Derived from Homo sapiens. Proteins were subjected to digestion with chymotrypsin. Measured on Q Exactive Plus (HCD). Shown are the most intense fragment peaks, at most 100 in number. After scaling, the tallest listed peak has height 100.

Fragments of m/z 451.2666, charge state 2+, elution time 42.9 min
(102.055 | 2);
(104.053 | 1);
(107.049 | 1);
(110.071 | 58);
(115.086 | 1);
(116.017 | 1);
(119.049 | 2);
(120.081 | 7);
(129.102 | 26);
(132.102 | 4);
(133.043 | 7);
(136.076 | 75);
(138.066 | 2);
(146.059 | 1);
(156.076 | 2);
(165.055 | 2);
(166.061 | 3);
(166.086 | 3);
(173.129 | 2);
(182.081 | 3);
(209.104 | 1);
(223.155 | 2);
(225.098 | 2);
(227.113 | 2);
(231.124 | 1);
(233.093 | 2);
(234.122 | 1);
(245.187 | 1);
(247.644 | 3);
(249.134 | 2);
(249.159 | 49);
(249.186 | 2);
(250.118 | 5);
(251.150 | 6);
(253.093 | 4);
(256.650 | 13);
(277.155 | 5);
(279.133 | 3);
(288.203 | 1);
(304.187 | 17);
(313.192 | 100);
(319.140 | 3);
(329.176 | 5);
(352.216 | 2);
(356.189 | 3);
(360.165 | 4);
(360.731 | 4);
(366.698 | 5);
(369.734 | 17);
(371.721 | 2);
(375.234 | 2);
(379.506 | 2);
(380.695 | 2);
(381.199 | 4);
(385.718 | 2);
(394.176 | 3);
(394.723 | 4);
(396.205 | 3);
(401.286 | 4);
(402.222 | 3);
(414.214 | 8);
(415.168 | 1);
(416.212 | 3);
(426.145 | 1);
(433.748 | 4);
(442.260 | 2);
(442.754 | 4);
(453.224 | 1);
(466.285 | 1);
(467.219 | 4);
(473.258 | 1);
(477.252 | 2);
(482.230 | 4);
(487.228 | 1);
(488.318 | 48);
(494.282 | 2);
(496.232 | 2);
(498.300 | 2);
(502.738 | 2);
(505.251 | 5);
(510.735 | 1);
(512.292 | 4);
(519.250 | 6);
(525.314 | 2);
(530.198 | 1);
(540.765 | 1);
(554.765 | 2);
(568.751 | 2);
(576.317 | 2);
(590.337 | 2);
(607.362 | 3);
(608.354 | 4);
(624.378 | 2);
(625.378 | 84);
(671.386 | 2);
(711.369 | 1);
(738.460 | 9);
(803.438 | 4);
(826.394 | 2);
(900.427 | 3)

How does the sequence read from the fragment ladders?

The precursor sits at m/z 451.2666 with charge 2+, so the neutral mass is 900.519 Da.

y series | from C-terminus | start H2O + H+ (19.018):
y1 132.102: +113.084 = L/I
y2 245.187: +113.085 = L/I
y3 401.286: +156.099 = R
y4 488.318: +87.032 = S
y5 625.378: +137.060 = H
y6 738.460: +113.082 = L/I
MH+ - last y ion: 163.07 = Y

b series, read from the N-terminus, starting from a proton (1.007):
b2 277.155: +276.148 = perhaps L/I + Y (order unknown)
b3 414.214: +137.059 = H

Matched peptide: YLHSRLL. Calculated mass: 900.518 Da. These steps cannot tell L from I.

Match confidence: 0.99
Explained peaks:
313.192: y(5)²⁺
625.378: y(5)
136.076: immonium Y
110.071: immonium H
249.159: a(2)
488.318: y(4)
369.734: y(6)²⁺
304.187: y(5)-H2O²⁺
738.460: y(6)
414.214: b(3)
251.150: int. LH
329.176: b(5)²⁺
277.155: b(2)
608.354: y(5)-NH3
401.286: y(3)
442.754: precursor-NH3²⁺
360.731: y(6)-H2O²⁺
381.199: int. HSR
132.102: y(1)
396.205: b(3)-H2O
607.362: y(5)-H2O
225.098: int. HS
494.282: int. LHSR
442.260: precursor-H2O²⁺
385.718: b(6)²⁺
223.155: int. LH-CO
245.187: y(2)